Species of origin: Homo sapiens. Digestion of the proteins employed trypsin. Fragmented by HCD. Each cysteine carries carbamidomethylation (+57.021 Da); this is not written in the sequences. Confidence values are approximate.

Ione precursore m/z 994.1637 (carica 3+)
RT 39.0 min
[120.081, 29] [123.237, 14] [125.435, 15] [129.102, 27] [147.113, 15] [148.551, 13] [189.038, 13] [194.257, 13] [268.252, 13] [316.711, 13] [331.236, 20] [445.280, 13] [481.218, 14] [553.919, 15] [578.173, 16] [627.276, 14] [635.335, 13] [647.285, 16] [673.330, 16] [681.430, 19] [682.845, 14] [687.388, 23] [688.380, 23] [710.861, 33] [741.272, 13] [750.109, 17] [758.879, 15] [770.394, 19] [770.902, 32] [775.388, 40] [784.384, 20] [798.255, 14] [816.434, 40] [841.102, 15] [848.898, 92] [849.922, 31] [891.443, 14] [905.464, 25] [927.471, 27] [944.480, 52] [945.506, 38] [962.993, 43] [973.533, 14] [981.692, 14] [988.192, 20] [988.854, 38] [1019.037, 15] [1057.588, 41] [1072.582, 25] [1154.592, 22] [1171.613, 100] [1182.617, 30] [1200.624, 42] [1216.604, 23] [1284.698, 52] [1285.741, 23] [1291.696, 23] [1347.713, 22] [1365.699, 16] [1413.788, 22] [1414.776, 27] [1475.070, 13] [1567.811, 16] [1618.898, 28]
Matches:
  KDGTMNKPTVGSFGFEINLQENQNALK	0.99
From protein: Thyroglobulin (TG, P01266)
Location: 540-566
Taxon: Homo sapiens
Residues whose order the peaks leave open: K1-N6, P8-S12, F13-G14, N22-Q23, A25-L26
Fragment annotation: 1171.61 y10; 848.90 b16++; 944.48 y8; 1284.70 y11; 1057.59 y9; 775.39 b7; 816.43 y7; 710.86 b14++; 120.08 immonium F; 129.10 y1-H2O; 927.47 y8-NH3; 905.46 b17++; 1216.60 b12; 687.39 y6; 1154.59 y10-NH3; 784.38 b15++; 331.24 y3; 673.33 b13-H2O++; 647.29 b6; 147.11 y1; 445.28 y4